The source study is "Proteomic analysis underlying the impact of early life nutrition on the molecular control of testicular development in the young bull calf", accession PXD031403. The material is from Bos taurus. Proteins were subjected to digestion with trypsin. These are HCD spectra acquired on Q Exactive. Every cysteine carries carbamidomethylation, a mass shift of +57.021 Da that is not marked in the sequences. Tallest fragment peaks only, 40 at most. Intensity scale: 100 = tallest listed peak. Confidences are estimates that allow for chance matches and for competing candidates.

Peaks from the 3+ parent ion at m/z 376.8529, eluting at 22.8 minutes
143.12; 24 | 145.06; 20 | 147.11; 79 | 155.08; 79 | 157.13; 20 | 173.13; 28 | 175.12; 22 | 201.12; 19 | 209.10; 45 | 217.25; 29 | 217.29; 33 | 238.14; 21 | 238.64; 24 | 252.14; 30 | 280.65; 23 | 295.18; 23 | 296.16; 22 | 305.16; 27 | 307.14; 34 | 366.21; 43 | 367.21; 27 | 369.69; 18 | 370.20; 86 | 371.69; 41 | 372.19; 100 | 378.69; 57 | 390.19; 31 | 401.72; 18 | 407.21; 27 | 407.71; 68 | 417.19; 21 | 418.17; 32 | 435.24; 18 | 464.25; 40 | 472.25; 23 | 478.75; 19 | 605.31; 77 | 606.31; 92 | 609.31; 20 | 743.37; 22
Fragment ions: y1 +K = 147.11, y4 +STH = 472.25, y5 +H = 609.31, y5++ = 305.16, y6++ +F = 378.69, y7++ +L = 435.24, y8++ +S = 478.75, y3-H2O = 367.21, y5-H2O++ = 296.16, y6-H2O++ = 369.69, a2 = 145.06
Best candidate: DGSLFHSTHK (high)
Mods: none
Elemental formula: C49H73N15O16
Precursor mass error: +0.8 ppm
Cleavages seen: 6 of 9
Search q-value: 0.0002